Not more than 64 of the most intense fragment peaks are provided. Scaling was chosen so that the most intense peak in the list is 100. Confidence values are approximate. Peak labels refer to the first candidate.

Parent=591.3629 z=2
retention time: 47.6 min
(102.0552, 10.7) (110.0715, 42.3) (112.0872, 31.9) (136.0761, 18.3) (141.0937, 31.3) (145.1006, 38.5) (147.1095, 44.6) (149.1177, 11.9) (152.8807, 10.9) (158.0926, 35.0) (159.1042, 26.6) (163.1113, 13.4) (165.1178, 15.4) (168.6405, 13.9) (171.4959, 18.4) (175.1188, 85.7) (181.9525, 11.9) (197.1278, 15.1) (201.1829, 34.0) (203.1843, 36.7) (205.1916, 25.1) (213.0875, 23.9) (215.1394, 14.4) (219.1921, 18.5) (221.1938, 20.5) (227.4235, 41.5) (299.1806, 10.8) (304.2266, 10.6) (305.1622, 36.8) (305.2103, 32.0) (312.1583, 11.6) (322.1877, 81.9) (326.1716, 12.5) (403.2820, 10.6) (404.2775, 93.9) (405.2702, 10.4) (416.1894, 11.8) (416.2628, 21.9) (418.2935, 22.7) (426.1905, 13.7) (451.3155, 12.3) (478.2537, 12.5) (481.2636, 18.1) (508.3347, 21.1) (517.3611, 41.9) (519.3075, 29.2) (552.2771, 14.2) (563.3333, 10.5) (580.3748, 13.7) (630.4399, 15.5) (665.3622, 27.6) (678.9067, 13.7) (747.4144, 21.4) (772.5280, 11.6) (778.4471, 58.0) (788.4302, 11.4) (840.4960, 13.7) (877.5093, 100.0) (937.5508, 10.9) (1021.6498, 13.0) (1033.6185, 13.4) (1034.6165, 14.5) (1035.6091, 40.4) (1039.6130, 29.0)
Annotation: 102.0552 [E immonium], 112.0872 [R-NH3 immonium], 158.0926 [y1-NH3], 175.1188 [y1], 305.1622 [y2-NH3], 305.2103 [intact tag], 322.1877 [y2], 404.2775 [b1], 517.3611 [b2], 552.2771 [y4], 630.4399 [b3], 665.3622 [y5], 778.4471 [y6]
Plausible peptides:
#1 [iTRAQ8plex]-VLLTEFR, probability 0.95
Mods: an iTRAQ 8-plex tag on the N-terminus | Elemental formula: C48[13C]7H92N13[15N]O14 | Precursor error: -0.9 ppm | Intensity explained: 34% | Cleavages seen: 5 of 6 | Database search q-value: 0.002 | Measured neutral mass: 1180.711 Da

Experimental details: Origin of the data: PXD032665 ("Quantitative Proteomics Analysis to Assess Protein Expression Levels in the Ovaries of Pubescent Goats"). Sample organism: Capra hircus. Ovarian proteins extracted, trypsin digested, iTRAQ labelled and pooled; Easy-nLC 1200 C18 nano-LC (60 min gradient) coupled to Orbitrap Exploris 480, nano-ESI positive, data-dependent acquisition with HCD. Recorded for this sample: strain: Anhui white goat; material: ovary; itraq mix: prepubertal and pubertal ovaries. Proteins were subjected to digestion with trypsin.